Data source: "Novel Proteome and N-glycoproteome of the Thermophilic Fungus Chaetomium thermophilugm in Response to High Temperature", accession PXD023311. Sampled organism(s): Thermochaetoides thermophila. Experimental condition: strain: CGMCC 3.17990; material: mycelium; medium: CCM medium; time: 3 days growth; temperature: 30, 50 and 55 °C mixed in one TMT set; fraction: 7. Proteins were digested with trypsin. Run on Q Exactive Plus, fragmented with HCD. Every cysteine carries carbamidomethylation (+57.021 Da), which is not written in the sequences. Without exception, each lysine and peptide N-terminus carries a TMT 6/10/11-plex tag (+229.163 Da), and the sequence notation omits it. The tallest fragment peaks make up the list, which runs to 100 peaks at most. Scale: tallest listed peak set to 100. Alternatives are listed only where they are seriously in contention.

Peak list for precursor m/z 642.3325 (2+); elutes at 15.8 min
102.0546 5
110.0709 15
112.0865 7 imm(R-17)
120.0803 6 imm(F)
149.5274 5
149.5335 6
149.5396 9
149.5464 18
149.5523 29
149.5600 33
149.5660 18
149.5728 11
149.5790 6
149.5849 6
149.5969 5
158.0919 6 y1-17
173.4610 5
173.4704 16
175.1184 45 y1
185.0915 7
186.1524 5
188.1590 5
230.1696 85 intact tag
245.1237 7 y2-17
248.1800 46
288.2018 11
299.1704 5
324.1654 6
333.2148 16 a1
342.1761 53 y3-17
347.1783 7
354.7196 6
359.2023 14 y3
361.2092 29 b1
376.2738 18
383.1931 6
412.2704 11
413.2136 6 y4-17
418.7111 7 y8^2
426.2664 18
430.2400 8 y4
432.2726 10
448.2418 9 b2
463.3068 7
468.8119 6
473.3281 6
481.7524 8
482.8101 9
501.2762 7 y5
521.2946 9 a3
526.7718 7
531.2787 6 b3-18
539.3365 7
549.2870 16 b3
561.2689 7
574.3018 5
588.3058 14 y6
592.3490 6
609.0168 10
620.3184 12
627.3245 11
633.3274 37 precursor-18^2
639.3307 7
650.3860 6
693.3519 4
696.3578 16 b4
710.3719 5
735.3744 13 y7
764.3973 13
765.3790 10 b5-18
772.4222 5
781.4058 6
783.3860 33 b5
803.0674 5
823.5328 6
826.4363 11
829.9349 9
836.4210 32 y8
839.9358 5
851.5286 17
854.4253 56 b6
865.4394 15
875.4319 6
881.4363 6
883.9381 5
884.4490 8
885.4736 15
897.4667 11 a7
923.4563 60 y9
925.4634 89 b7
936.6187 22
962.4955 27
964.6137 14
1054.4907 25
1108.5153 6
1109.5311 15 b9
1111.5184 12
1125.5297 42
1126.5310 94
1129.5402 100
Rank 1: MSTFSAAPSR (99%)
Modified residues: only the fixed ones | Theoretical neutral mass: 1282.6543 Da | Share of listed intensity explained: 43% | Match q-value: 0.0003 | Protein match: chitin synthase (CTHT_0030060, G0S3N8) | Protein positions: 1702-1711 | Species: Chaetomium thermophilum | Precursor neutral mass: 1282.650 Da | Order not fixed by the main ion series: P8-S9